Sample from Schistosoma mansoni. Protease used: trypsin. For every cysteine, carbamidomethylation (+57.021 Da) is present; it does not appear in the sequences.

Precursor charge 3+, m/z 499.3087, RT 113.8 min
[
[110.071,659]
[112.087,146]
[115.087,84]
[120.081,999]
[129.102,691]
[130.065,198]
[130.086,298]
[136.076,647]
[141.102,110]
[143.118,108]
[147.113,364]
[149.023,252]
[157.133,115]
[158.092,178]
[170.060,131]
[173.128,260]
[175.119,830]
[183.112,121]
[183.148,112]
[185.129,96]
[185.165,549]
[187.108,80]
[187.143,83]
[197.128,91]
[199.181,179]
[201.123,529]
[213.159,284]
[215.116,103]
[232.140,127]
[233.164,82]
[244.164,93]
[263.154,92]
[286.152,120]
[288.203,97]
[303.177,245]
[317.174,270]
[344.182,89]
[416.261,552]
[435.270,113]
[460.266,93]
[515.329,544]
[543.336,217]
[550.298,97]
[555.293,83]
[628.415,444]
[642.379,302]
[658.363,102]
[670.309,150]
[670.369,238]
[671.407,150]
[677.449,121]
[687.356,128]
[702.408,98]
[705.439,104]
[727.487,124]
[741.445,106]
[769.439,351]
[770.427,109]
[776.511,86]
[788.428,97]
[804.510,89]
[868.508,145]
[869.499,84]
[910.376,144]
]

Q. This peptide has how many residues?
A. The peptide has 14 residues.

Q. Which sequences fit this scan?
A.
1. LM(ox)RPGVVVLVLAGR [near certain, 99%]

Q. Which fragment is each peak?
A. 175.119 (y1), 416.261 (y4), 515.329 (y5), 628.415 (y6), 769.439 (b7), 642.379 (a6), 303.177 (y3), 670.369 (b6), 158.092 (y1-NH3), 112.087 (imm. R-NH3), 868.508 (b8), 232.140 (y2), 727.487 (y7), 286.152 (b5²⁺), 741.445 (a7), 705.439 (b7-CH4SO), 215.116 (y2-NH3), 197.128 (b2-CH4SO), 804.510 (b8-CH4SO)

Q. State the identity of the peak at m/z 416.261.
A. m/z 416.261 is assigned as y4, that is, the last 4 residues (LAGR), charge 1+.

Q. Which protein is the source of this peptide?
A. Large ribosomal subunit protein eL27 (G4VF81), residues 11 to 24.

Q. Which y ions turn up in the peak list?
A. y1, y2, y3, y4, y5, y6 and y7.